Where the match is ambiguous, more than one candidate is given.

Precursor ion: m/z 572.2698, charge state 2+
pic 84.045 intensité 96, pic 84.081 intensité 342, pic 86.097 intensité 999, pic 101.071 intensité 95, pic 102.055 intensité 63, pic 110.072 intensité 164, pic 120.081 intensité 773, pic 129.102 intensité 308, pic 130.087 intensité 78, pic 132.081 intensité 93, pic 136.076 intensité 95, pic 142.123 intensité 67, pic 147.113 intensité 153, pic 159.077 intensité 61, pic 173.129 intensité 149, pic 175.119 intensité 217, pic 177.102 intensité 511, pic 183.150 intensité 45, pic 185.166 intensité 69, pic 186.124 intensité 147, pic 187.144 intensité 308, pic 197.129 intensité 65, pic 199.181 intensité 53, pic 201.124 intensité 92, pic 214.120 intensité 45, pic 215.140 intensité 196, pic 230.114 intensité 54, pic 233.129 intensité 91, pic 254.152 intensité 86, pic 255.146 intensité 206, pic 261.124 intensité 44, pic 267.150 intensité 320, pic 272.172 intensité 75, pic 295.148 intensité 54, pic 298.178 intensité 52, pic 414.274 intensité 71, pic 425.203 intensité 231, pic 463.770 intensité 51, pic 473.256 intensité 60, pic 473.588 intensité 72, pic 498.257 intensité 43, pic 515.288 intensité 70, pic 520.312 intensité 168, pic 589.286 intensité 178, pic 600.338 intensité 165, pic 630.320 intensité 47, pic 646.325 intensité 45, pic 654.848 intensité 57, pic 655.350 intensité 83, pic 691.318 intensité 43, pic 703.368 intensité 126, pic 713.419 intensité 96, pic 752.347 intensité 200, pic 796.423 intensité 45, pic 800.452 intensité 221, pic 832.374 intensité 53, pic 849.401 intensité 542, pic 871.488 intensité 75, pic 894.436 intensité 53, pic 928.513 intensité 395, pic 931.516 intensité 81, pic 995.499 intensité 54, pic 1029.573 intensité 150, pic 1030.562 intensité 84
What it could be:
1) FFPYNYHR (0.90)
Molecular formula: C57H70N14O12
Calculated mass: 1142.5298 Da
Intensity explained: 29%
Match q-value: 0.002
Protein: PDZ domain-containing protein 11 (PDZD11, Q5EBL8)
Protein positions: 126-133
Species: Homo sapiens
Stretches of unproven order: N5-Y6
Ion assignments: {"imm(H)": 110.072, "imm(F)": 120.081, "imm(Y)": 136.076, "y1": 175.119, "a2": 267.150, "b2": 295.148, "y6²⁺": 425.203, "y4": 589.286, "y5": 752.347, "b6": 832.374, "y6": 849.401}

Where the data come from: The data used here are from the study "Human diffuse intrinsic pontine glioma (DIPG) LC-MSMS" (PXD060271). Species sampled: Homo sapiens. Digestion was done with trypsin. MS/MS on Q Exactive HF, fragmentation by HCD.